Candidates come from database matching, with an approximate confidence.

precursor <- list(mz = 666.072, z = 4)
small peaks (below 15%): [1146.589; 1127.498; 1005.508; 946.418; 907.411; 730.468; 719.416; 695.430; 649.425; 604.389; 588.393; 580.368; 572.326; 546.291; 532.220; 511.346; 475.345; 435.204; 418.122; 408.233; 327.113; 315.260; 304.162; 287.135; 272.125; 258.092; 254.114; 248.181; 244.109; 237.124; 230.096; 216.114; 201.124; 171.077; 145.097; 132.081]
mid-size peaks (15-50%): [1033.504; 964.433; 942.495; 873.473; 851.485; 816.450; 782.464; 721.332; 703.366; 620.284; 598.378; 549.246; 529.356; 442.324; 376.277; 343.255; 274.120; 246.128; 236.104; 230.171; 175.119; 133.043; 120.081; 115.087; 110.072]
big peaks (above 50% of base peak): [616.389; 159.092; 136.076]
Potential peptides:
#1 [TMT6plex]-LVSSPC[Carbamidomethyl]C[Carbamidomethyl]IVTSTYGWTANMER 99%
Modifications: a TMT 6/10/11-plex tag on the N-terminus, carbamidomethylation on C6 and carbamidomethylation on C7
Molecular formula: C111[13C]4H182N29[15N]O36S3
Calculated mass: 2660.2600 Da
Protein: Heat shock protein HSP 90-beta (HSP90AB1, P08238)
Protein positions: 584-604
Neutral mass: 2660.259 Da
Order not fixed by the main ion series: P5-C6, V9-T12
Peak labels: 133.043 (immonium C(cam)), 136.076 (immonium Y), 159.092 (immonium W), 175.119 (y1+), 201.124 (int(VT)), 216.114 (int(GW-CO)), 230.096 (int(PC[Carbamidomethyl]-CO)), 230.171 (whole tag), 244.109 (int(GW)), 254.114 (int(SSP-H2O)), 258.092 (int(PC[Carbamidomethyl])), 272.125 (int(SSP)), 287.135 (y2-NH3+), 304.162 (y2+), 315.260 (a1+), 343.255 (b1+), 418.122 (int(PC[Carbamidomethyl]C[Carbamidomethyl])), 435.204 (y3+), 442.324 (b2+), 511.346 (b3-H2O+), 529.356 (b3+), 532.220 (y4-NH3+), 549.246 (y4+), 588.393 (a4+), 598.378 (b4-H2O+), 616.389 (b4+), 620.284 (y5+), 695.430 (b5-H2O+), 721.332 (y6+), 873.473 (b6+), 907.411 (y7+), 946.418 (y8-H2O+), 964.433 (y8+), 1005.508 (a7+), 1033.504 (b7+), 1127.498 (y9+), 1146.589 (b8+)

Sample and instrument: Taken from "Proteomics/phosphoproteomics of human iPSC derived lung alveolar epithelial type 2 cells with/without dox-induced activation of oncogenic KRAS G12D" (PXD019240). Sample species: Homo sapiens. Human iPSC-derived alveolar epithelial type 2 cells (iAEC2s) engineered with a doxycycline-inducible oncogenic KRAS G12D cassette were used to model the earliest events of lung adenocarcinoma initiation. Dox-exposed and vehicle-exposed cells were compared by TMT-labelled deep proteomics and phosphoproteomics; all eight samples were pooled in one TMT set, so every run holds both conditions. Recorded for this sample: strain: iPSC line with NKX2-1 GFP and SFTPC tdTomato reporters; material: iPSC-derived alveolar epithelial type 2 cells; genotype: doxycycline-inducible KRAS G12D in AAVS1; extract: whole proteome; tmt mix: doxycycline vs vehicle. Digestion enzyme: trypsin. Spectra from Q Exactive HF-X. These are deconvoluted peaks, so an ion of higher charge, the precursor included, can appear at its 1+ m/z.